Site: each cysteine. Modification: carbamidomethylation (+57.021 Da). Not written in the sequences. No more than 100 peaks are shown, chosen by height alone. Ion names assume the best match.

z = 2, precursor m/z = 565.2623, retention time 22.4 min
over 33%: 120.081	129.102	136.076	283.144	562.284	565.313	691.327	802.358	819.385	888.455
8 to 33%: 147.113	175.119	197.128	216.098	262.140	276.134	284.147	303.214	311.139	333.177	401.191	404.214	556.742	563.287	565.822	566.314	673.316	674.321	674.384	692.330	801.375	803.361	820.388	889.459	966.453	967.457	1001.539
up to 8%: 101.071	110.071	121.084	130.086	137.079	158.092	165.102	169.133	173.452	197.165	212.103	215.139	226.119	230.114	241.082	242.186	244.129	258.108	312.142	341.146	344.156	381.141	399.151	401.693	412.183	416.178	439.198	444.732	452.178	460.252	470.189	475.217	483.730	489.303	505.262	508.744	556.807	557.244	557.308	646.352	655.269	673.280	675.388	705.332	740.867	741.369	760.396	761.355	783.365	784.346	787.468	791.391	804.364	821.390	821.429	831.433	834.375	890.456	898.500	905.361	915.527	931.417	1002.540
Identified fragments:
283.144	a2
136.076	Imm-Y
802.358	y8-NH3
691.327	y7
819.385	y8
120.081	Imm-F
129.102	y1-H2O
562.284	y6
803.361	y8-NH3 M+1
966.453	y9
284.147	a2 M+1
401.191	y8-H2O 2+
311.139	b2
820.388	y8 M+1
333.177	y3
262.140	y2
801.375	y8-H2O
404.214	y4
692.330	y7 M+1
147.113	y1
673.316	y7-H2O
276.134	int. FQ
563.287	y6 M+1
967.457	y9 M+1
674.321	y7-H2O M+1
401.693	y8-H2O 2+ M+1
258.108	int. QE
137.079	Imm-Y M+1
505.262	y5
439.198	b3
130.086	y1-NH3
475.217	y9-NH3 2+
804.364	y8-NH3 M+2
483.730	y9 2+
312.142	b2 M+1
821.390	y8 M+2
416.178	int. QEGT
101.071	Imm-Q
230.114	int. GTA
212.103	int. GTA-H2O
121.084	Imm-F M+1
244.129	y2-H2O
Possible peptides: {"YFQEGTAADK": 0.99}
Modifications: none | Elemental formula: C50H72N12O18 | Mass error: +1.1 ppm | Explained intensity: 64% | Bonds covered: 9 of 9 | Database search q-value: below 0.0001 | Precursor neutral mass: 1128.510 Da | Order not fixed by the main ion series: none
Likely co-fragmented peptide: KIGANSVGVER, charge 2, m/z 565.32; its peaks: y1 175.119, b2 242.186, y4 460.252, y6 646.352, y7 760.396, y8 831.433, y9 888.455, y10 1001.539

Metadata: The study's record names Sulfurospirillum multivorans and Sulfurospirillum cavolei NBRC 109482. Sample conditions: material: cells; extract: crude extract, short SDS gel cleanup. Enzyme: trypsin. Measured on Orbitrap Fusion (HCD).